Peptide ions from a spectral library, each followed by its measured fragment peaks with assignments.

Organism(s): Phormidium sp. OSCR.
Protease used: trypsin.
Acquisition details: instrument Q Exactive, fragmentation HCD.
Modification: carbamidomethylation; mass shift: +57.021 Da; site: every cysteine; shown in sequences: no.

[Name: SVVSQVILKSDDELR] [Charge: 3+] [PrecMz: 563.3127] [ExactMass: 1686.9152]
mass | RelativeIntensity | Ion
120.081 | 38 | 
129.102 | 21 | 
130.086 | 8 | 
136.076 | 20 | 
141.102 | 7 | 
143.117 | 8 | 
147.112 | 9 | 
155.081 | 6 | 
157.133 | 8 | 
158.092 | 6 | y1-NH3
159.091 | 10 | 
159.113 | 100 | a2
171.112 | 6 | 
173.128 | 6 | 
175.119 | 30 | y1
182.128 | 6 | 
183.112 | 7 | 
185.128 | 7 | 
185.165 | 11 | 
187.108 | 33 | b2
197.128 | 6 | 
199.071 | 10 | 
201.123 | 68 | 
215.139 | 7 | 
216.098 | 26 | 
226.082 | 12 | 
228.134 | 12 | 
229.117 | 12 | 
244.092 | 12 | 
245.112 | 10 | 
274.187 | 6 | 
284.196 | 7 | 
288.203 | 13 | y2
297.155 | 7 | VSQ-H2O internal
315.167 | 23 | VSQ internal
365.218 | 8 | 
366.222 | 8 | 
380.193 | 6 | 
414.233 | 8 | VVSQ internal
451.266 | 7 | 
494.262 | 6 | 
495.260 | 6 | 
519.288 | 38 | 
520.921 | 22 | 
532.273 | 7 | y4
542.251 | 23 | 
593.326 | 8 | 
594.331 | 11 | y10++
630.320 | 11 | 
631.317 | 15 | 
647.348 | 27 | 
701.879 | 9 | y12++
734.332 | 21 | y6
746.416 | 6 | 
751.414 | 19 | y13++
780.412 | 16 | 
828.385 | 19 | 
862.431 | 17 | y7
881.462 | 22 | 
898.350 | 7 | 
913.484 | 5 | 
941.472 | 19 | 
975.504 | 16 | y8
1088.594 | 18 | y9
Confidence: 0.99

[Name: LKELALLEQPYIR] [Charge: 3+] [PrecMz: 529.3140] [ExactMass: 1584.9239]
mass | RelativeIntensity | Ion
110.071 | 4 | 
120.081 | 21 | 
129.065 | 8 | 
129.102 | 18 | 
136.075 | 19 | Imm-Y
143.117 | 4 | 
147.112 | 4 | 
157.133 | 7 | 
158.092 | 2 | y1-NH3
159.112 | 13 | 
166.086 | 7 | 
171.112 | 5 | 
173.128 | 4 | 
175.119 | 26 | y1
183.148 | 4 | 
185.128 | 4 | 
187.107 | 4 | 
187.145 | 3 | 
199.180 | 6 | 
200.139 | 5 | 
201.123 | 8 | 
215.139 | 7 | 
223.107 | 69 | 
227.175 | 4 | 
228.134 | 6 | 
229.117 | 8 | 
233.128 | 4 | 
240.098 | 11 | 
242.186 | 4 | b2
243.133 | 12 | 
249.159 | 5 | 
251.102 | 100 | 
258.107 | 4 | 
261.122 | 5 | 
274.663 | 11 | y4++
277.154 | 5 | 
279.170 | 63 | 
285.154 | 9 | 
288.202 | 10 | y2
298.211 | 4 | LAL internal
314.170 | 4 | ELA internal
329.686 | 5 | 
342.200 | 5 | 
364.185 | 14 | 
370.244 | 2 | 
371.230 | 4 | b3
427.254 | 6 | ELAL internal
451.266 | 10 | y3
470.259 | 2 | 
548.318 | 100 | y4
555.351 | 13 | b5
583.345 | 4 | 
602.301 | 8 | 
640.304 | 6 | 
658.372 | 5 | 
659.349 | 11 | y5-NH3
668.431 | 27 | b6
676.377 | 20 | y5
781.519 | 10 | b7
787.404 | 4 | y6-H2O
788.398 | 5 | y6-NH3
797.473 | 6 | 
805.418 | 19 | y6
870.404 | 7 | 
Confidence: 0.99

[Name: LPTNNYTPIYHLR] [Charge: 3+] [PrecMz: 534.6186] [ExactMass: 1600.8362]
mass | RelativeIntensity | Ion
120.081 | 100 | 
129.102 | 24 | 
136.076 | 87 | Imm-Y
147.113 | 8 | 
155.081 | 10 | 
159.091 | 6 | 
171.113 | 8 | 
173.128 | 25 | 
175.119 | 46 | y1
183.149 | 24 | a2
199.108 | 7 | 
199.181 | 12 | 
201.123 | 36 | 
203.102 | 14 | 
211.143 | 13 | b2
216.098 | 6 | 
217.118 | 9 | 
225.123 | 7 | 
226.118 | 7 | 
227.175 | 7 | 
229.093 | 6 | 
231.098 | 15 | 
233.165 | 7 | 
242.149 | 22 | 
244.092 | 6 | 
246.156 | 7 | 
256.128 | 14 | 
267.149 | 44 | 
274.140 | 18 | 
288.203 | 15 | y2
295.143 | 15 | 
333.156 | 6 | 
337.152 | 7 | 
399.736 | 15 | y6++
425.263 | 26 | y3
427.193 | 15 | PTNN internal
464.229 | 6 | 
499.298 | 20 | 
507.268 | 7 | 
516.259 | 7 | 
540.277 | 29 | b5
574.775 | 12 | 
577.312 | 8 | 
588.327 | 62 | y4
590.258 | 7 | PTNNY internal
598.369 | 7 | 
630.355 | 8 | 
687.372 | 10 | 
688.831 | 7 | 
700.376 | 13 | 
701.411 | 15 | y5
703.341 | 8 | b6
729.427 | 15 | 
774.409 | 62 | 
775.332 | 7 | 
786.375 | 8 | b7-H2O
795.421 | 10 | 
798.461 | 88 | y6
807.375 | 8 | 
828.497 | 41 | 
841.332 | 9 | 
899.510 | 12 | y7
921.471 | 6 | 
951.433 | 8 | 
Confidence: 0.99